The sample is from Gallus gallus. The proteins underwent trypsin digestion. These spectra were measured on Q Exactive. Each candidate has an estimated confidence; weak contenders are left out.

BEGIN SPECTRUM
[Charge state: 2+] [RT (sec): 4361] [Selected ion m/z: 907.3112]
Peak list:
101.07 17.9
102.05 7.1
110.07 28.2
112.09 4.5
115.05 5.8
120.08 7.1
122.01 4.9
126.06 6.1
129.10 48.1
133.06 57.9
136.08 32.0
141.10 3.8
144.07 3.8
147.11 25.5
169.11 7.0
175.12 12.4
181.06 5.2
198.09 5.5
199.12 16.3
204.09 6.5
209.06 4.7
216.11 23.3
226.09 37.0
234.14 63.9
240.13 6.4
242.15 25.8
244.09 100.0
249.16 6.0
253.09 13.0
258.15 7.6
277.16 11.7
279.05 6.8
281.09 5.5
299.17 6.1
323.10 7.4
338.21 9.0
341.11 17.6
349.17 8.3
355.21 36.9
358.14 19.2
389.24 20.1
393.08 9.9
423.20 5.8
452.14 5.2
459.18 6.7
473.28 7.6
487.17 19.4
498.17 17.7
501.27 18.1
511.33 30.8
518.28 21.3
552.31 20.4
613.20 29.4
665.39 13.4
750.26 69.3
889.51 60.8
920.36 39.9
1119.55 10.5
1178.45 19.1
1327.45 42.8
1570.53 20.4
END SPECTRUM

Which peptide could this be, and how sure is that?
{"DQNEC[+45.9877]EEGIHDC[+45.9877]DSK": "secure, 99%"}

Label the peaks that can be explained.
* 244.09 = b2
* 750.26 = y6
* 234.14 = y2
* 1327.45 = y11
* 920.36 = y8
* 613.20 = y5
* 110.07 = immonium H
* 147.11 = y1
* 1570.53 = y13
* 358.14 = b3
* 1178.45 = y10
* 101.07 = immonium Q
* 498.17 = y4
* 341.11 = b3-17
* 253.09 = internal HD
* 349.17 = y3
* 279.05 = internal EC[+45.9877]
* 423.20 = internal GIHD

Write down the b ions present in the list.
b2 and b3.

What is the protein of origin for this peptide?
Fibrillin-1 (FBN1, A0A8V0ZDK1), residues 2245 to 2259.

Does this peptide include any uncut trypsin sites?
Missed cleavages: none.

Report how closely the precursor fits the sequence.
Error +1.1 ppm vs. calculated m/z 907.3102.